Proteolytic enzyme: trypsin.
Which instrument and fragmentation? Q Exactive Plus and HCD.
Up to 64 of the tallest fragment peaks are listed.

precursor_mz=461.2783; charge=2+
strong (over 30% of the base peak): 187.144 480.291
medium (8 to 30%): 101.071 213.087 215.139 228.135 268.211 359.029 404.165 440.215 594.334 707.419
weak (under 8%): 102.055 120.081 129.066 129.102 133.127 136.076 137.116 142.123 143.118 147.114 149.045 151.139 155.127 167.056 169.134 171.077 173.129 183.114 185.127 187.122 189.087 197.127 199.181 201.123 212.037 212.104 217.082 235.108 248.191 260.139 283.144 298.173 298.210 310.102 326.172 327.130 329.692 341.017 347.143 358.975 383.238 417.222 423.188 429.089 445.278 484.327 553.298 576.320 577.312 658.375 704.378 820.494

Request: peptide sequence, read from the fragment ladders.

Charge 2+ and m/z 461.2783 put the neutral mass of the precursor at 920.542 Da.

Starting from water plus a proton (19.018), the y series reads from the C-terminus:
y1 155.127: +136.109 = K(+8.01)
y2 268.211: +113.084 = L/I
y3 383.238: +115.027 = D
y4 480.291: +97.053 = P
y5 594.334: +114.043 = N
y6 707.419: +113.085 = L/I
Last y ion to MH+: 214.13 = maybe L/I + T; order not shown

Partial sequence: [gap 214.13]LNPDLK[Label:13C(6)15N(2)]. L stands for leucine or isoleucine, which have the same mass.

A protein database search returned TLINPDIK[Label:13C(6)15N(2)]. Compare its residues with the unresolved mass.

214.13: TL, 214.132 by calculation
Its calculated mass is 920.542 Da, and the precursor gives 920.542.

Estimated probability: 99%
Interpreted peaks: 137.116 -> y1-H2O | 155.127 -> y1 | 187.144 -> a2 | 197.127 -> b2-H2O | 212.104 -> internal NP | 213.087 -> internal PD | 215.139 -> b2 | 228.135 -> internal IN | 268.211 -> y2 | 326.172 -> internal PDI | 327.130 -> internal NPD | 383.238 -> y3 | 440.215 -> internal INPD | 480.291 -> y4 | 576.320 -> y5-H2O | 577.312 -> y5-NH3 | 594.334 -> y5 | 707.419 -> y6